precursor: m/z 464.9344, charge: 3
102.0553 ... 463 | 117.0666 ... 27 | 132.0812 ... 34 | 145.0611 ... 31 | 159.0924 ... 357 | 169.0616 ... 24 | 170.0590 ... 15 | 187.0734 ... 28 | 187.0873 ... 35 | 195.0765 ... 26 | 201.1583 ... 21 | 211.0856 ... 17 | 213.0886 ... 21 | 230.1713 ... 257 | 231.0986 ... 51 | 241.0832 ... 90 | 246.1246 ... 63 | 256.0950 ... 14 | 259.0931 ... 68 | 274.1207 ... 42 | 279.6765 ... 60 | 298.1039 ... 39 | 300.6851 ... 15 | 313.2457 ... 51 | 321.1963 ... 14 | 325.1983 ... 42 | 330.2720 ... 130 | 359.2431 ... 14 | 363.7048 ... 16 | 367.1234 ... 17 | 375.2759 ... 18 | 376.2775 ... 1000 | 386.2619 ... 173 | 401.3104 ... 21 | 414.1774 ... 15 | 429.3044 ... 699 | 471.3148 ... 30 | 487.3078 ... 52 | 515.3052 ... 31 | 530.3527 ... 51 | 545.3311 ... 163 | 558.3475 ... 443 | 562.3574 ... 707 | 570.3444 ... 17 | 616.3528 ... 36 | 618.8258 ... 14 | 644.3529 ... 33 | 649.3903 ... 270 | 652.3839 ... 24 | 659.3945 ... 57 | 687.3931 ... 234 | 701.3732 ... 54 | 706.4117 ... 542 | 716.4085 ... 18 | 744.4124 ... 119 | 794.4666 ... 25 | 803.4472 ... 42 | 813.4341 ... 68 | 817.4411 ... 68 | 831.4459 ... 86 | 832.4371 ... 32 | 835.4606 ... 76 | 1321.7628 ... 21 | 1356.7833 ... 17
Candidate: AK(tmt)EEGSWK(tmt) (0.99)
PTMs: a TMT 6/10/11-plex tag on K2 and a TMT 6/10/11-plex tag on K8 | Mass error: -0.1 ppm | Explained intensity: 87% | Cleavages seen: 7 of 7 | Species: Mus musculus | Neutral mass: 1391.781 Da | Stretches of unproven order: none
Explained peaks:
* 376.28 = y1
* 562.36 = y2
* 429.30 = b2
* 706.41 = y4
* 102.06 = immonium E
* 558.35 = b3
* 159.09 = immonium W
* 649.39 = y3
* 230.17 = whole tag
* 687.39 = b4
* 545.33 = y2-NH3
* 744.41 = b5
* 241.08 = int EE-H2O
* 831.45 = b6
* 835.46 = y5
* 817.44 = y5-H2O
* 813.43 = b6-H2O
* 259.09 = int EE
* 246.12 = int SW-CO
* 279.68 = b3++
* 659.39 = a4
* 487.31 = int K(tmt)E
* 231.10 = int EE-CO
* 530.35 = a3
* 325.20 = y3++
* 274.12 = int SW
* 803.45 = a6
* 616.35 = int K(tmt)EE
* 145.06 = int GS
* 187.07 = int EG
* 117.07 = int GS-CO
* 169.06 = int EG-H2O
* 652.38 = y7-H2O++
* 1321.76 = y7
* 401.31 = a2
* 363.70 = b5-H2O++

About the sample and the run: The biological source of the sample is Mus musculus. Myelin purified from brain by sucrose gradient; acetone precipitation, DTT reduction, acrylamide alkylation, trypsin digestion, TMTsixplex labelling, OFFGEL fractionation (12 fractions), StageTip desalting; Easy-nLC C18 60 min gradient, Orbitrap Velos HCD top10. Experimental condition: material: brain myelin; mixed conditions: wild type and FA2H knockout at 6, 13 and 17 months. Proteolysis was carried out with trypsin. Instrument | LTQ Orbitrap Velos. These are deconvoluted peaks, so an ion of higher charge, the precursor included, can appear at its 1+ m/z.